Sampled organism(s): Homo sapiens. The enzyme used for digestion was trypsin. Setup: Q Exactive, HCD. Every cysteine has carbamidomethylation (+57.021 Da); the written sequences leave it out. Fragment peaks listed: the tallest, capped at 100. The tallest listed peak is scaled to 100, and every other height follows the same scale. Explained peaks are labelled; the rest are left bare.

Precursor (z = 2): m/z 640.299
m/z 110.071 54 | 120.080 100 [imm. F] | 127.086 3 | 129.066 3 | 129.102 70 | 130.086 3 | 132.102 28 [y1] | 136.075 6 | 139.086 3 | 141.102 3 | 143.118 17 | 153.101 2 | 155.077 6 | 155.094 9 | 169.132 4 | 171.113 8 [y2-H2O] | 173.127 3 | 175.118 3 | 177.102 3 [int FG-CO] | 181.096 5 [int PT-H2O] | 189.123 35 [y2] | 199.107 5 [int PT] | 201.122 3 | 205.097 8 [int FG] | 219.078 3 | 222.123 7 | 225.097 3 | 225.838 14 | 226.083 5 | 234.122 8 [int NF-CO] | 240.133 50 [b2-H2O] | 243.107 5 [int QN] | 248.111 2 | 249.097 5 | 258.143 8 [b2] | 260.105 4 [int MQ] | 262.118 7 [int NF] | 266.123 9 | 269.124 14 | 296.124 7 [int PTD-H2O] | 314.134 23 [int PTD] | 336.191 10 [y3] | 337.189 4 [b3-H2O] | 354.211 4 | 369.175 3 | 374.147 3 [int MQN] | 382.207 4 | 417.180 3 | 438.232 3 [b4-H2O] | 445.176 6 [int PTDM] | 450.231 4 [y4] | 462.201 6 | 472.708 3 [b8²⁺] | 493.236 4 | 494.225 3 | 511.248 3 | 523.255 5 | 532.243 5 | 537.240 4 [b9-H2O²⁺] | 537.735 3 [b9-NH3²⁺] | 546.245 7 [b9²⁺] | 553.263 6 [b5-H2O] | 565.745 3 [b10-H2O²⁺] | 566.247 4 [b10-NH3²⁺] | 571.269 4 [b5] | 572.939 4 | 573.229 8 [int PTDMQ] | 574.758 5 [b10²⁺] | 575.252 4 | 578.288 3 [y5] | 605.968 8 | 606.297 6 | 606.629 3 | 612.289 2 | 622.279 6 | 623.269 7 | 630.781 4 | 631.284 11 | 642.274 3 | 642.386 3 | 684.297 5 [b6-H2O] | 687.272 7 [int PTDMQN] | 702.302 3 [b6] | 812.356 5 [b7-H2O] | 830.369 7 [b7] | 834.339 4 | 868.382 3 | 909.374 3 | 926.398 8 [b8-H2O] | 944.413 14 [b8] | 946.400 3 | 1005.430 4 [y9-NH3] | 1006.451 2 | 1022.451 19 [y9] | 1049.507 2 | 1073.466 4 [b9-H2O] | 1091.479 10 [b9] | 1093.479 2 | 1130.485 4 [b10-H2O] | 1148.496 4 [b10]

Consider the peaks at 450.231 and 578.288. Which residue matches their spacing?
Delta = 128.057; match: glutamine (Q) (residue mass 128.059).

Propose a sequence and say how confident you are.
EKPTDMQNFGL - confident, 99%

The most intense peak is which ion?
The signal at m/z 120.080 is annotated imm. F: the immonium ion of phenylalanine.

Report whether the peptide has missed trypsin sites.
Count: 0.